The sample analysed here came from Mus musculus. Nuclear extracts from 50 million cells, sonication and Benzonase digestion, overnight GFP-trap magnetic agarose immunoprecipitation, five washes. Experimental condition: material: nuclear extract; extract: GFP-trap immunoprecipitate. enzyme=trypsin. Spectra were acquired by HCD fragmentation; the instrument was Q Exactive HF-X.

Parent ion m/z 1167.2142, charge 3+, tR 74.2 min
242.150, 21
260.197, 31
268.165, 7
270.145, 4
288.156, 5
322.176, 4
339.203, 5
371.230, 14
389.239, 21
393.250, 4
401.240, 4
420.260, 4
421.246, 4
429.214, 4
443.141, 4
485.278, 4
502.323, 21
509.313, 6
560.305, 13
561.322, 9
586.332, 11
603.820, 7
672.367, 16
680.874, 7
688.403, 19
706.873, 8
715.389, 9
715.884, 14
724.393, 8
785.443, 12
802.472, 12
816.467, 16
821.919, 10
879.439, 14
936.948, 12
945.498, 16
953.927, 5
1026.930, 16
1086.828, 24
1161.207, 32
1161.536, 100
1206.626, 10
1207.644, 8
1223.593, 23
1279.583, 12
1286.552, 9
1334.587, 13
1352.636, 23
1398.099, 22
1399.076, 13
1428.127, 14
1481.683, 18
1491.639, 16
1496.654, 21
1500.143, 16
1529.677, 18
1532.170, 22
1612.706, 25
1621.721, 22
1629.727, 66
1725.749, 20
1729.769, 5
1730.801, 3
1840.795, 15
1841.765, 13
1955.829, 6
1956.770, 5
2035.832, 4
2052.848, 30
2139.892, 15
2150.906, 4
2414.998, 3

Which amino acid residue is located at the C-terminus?
Lysine [K].

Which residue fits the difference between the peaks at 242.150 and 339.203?
A gap of 97.053 fits proline (P), residue mass 97.053.

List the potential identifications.
QLPVAHRPSVFQSPDDDEEEDYEQWLEIK
Confidence: 0.99

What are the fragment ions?
prec-NH3³⁺ 1161.536, y27²⁺ 1629.727, prec-H2O³⁺ 1161.207, y2 260.197, y16 2052.848, y27³⁺ 1086.828, y9 1223.593, y10 1352.636, b24-NH3²⁺ 1398.099, b2 242.150, y3 389.239, y4 502.323, y13 1725.749, y5 688.403, y11 1481.683, y16²⁺ 1026.930, y7 945.498, b12-NH3²⁺ 672.367, y6 816.467, y17 2139.892, y14 1840.795, y3-H2O 371.230, b13-NH3²⁺ 715.884, b16-NH3²⁺ 879.439, b17-NH3²⁺ 936.948, b7 802.472, b7-NH3 785.443, b15-NH3²⁺ 821.919, internal PVAHR 561.322, b13-H2O²⁺ 715.389, b13²⁺ 724.393, internal PVA 268.165, b12²⁺ 680.874, b5 509.313, b3 339.203, b3-NH3 322.176, b4-H2O 420.260, y16-NH3 2035.832, b4-NH3 421.246, internal WLE 429.214, internal PDDD 443.141, y19 2414.998